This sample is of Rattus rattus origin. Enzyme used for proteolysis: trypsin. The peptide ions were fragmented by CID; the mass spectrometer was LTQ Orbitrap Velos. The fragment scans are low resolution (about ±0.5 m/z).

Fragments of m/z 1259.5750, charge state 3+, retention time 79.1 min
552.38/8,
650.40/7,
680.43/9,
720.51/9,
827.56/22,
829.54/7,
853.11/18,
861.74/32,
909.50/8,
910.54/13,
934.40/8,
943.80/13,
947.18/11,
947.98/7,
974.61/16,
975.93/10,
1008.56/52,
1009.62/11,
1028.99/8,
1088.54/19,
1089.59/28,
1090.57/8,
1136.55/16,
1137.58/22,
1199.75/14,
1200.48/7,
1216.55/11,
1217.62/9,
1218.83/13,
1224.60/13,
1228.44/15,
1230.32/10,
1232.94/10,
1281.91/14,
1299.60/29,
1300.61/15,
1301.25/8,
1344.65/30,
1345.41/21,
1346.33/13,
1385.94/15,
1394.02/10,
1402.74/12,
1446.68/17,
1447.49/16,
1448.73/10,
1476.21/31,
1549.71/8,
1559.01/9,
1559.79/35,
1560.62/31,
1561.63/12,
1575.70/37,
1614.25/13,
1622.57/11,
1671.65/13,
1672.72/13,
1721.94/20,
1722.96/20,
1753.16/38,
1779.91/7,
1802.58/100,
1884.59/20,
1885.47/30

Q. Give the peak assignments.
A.
552.38,y4
680.43,y5
827.56,y6
974.61,y7
1088.54,y8
1216.55,y9
1344.65,y10
1559.79,y12
947.18,y15++
909.50,b6
1008.56,b7
1136.55,b8
1299.60,b9
650.40,b9++
1446.68,b10
1721.94,b12
861.74,b12++
1009.62,b7 13C
1217.62,y9 13C
1300.61,b9 13C
1447.49,b10 13C
1560.62,y12 13C
1722.96,b12 13C

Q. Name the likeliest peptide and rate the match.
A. (itraq8)-TEESSAVQYFQFYGYLSQQQNM(ox)M(ox)QDYVR (confidence 99%)